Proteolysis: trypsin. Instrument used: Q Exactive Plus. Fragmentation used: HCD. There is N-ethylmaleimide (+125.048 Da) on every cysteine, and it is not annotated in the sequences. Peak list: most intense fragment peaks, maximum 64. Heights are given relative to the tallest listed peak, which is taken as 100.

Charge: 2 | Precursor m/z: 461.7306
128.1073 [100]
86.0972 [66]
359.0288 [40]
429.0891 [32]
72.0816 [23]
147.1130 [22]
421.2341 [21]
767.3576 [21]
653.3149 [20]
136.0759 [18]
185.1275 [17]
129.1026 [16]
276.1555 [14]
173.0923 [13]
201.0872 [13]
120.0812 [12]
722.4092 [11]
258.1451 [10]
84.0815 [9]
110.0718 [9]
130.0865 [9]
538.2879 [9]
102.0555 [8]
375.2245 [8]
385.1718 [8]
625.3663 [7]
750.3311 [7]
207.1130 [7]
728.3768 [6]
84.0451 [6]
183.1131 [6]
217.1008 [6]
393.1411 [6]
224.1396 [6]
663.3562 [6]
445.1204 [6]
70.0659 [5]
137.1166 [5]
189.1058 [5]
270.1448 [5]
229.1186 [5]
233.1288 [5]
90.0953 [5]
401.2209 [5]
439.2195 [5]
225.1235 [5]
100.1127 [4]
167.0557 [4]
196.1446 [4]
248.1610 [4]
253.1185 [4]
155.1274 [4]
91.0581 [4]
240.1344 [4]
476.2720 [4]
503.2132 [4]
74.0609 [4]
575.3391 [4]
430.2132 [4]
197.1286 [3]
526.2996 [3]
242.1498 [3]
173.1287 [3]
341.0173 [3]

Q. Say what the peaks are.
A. y1+ = 147.1130, y2+ = 276.1555, y3+ = 375.2245, y4+ = 538.2879, y5+ = 653.3149, y6+ = 767.3576, b2+ = 270.1448, b3+ = 385.1718, y1-H2O+ = 129.1026, y1-NH3+ = 130.0865, y2-H2O+ = 258.1451, y6-NH3+ = 750.3311, b2-NH3+ = 253.1185, a1+ = 128.1073, a2+ = 242.1498, internal VE = 229.1186, internal NDY = 393.1411, immonium V = 72.0816, immonium E-H2O = 84.0451, immonium K-NH3 = 84.0815, immonium L/I = 86.0972, immonium E = 102.0555, immonium Y = 136.0759

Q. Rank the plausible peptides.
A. (ac)-INDYVEK - good, 85%; alternatively other - speculative, 15%

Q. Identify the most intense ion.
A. The ion at m/z 128.1073 is a1+, corresponding to the first residue (I), charge 1+, minus CO.